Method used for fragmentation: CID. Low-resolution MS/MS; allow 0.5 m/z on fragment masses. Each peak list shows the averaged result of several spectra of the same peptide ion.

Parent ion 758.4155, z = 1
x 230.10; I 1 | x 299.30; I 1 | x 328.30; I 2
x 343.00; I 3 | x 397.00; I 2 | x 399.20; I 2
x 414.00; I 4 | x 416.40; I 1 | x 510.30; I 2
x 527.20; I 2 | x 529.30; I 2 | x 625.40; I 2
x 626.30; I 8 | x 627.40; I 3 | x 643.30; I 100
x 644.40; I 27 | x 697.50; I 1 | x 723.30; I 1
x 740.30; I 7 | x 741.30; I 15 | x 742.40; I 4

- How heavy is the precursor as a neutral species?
  The neutral mass is 757.408 Da, from (m/z − 1.00728) × 1.

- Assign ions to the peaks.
  643.30 = y6, 644.40 = y6 M+1, 741.30 = precursor-NH3, 740.30 = precursor-H2O, 529.30 = y5, 527.20 = b5

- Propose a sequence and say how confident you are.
  1. DNIALGR (confidence 99%)

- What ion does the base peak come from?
  The peak at m/z 643.30 belongs to y6, i.e. the last 6 residues (NIALGR), charge 1+.

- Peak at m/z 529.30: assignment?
  m/z 529.30 is identified as y5, representing the last 5 residues (IALGR), charge 1+.